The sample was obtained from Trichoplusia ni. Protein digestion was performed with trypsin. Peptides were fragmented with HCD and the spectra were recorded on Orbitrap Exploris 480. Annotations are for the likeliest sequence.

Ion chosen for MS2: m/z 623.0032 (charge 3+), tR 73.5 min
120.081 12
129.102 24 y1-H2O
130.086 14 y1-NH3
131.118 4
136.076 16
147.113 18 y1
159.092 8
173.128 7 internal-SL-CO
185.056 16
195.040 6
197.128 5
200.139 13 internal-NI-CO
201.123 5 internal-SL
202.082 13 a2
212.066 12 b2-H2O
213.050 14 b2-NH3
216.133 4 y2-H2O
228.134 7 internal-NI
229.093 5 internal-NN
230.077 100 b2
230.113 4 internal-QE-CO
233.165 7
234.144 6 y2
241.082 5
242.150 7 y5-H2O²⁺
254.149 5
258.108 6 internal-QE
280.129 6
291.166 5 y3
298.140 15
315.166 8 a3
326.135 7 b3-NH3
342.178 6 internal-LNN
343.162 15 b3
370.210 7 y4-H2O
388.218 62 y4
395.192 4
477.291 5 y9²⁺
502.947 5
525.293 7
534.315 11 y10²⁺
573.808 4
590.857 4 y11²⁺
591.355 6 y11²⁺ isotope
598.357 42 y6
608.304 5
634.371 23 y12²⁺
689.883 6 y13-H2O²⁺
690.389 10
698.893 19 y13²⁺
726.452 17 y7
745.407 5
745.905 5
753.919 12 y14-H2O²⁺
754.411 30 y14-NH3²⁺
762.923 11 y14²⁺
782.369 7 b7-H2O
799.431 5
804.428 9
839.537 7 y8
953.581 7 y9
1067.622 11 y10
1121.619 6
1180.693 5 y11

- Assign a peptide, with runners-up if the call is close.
  #1 DNIQESLNNLKPLPGSK (prob. 99%)